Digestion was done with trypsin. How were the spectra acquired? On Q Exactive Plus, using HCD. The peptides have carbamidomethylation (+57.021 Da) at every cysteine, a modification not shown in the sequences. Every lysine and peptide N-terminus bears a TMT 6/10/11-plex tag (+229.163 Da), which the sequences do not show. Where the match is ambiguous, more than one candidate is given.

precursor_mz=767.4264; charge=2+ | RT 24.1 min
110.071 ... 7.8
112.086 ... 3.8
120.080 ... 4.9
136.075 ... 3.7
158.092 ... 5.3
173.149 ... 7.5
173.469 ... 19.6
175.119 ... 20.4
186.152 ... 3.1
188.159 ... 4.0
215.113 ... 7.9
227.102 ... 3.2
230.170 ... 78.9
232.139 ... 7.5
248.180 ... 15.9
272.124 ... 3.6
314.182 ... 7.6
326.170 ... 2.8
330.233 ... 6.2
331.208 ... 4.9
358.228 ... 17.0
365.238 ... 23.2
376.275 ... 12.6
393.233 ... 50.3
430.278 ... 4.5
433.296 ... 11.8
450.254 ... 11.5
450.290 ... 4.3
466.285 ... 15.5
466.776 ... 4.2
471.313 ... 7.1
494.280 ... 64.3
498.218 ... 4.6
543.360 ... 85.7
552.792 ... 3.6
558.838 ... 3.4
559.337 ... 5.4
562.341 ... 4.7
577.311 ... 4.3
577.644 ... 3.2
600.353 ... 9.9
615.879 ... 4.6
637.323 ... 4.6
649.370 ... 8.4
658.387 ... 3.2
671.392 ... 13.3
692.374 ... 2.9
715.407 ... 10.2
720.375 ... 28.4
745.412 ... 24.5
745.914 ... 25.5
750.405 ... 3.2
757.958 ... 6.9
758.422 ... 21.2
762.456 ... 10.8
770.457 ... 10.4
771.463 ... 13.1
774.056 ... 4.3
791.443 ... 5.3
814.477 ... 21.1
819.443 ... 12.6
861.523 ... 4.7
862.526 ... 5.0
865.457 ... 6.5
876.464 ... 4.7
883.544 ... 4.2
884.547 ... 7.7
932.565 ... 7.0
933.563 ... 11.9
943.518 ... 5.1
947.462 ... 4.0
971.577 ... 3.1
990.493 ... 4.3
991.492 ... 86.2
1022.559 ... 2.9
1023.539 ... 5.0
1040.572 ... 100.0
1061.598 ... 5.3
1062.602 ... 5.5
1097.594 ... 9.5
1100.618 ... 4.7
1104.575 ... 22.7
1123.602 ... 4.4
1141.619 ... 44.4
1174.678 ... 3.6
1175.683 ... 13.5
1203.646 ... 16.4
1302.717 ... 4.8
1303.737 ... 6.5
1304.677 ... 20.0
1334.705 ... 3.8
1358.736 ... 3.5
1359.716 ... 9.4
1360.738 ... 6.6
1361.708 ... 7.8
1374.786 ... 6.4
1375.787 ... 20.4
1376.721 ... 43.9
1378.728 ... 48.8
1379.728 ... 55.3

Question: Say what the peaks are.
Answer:
y1: 175.119
y2: 232.139
y3: 331.208
y4: 430.278
y5: 543.360
y6: 658.387
y7: 715.407
y8: 814.477
y9: 943.518
y10: 1040.572
y11: 1141.619
b1: 393.233
b2: 494.280
b4: 720.375
b5: 819.443
b6: 876.464
b7: 991.492
b8: 1104.575
b9: 1203.646
b10: 1302.717
y1-NH3: 158.092
y2-NH3: 215.113
y3-NH3: 314.182
y10-H2O: 1022.559
y10-NH3: 1023.539
y11-H2O: 1123.602
a1: 365.238
a2: 466.285
p-H2O^2+: 758.422
internal PE: 227.102
internal VGD: 272.124
internal PEV: 326.170
internal PEVGD: 498.218
imm. R-NH3: 112.086
imm. Y: 136.075
whole tag: 230.170

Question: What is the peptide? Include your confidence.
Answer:
* YTPEVGDLVVGR | near certain, 99%

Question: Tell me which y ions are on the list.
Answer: y1, y2, y3, y4, y5, y6, y7, y8, y9, y10 and y11.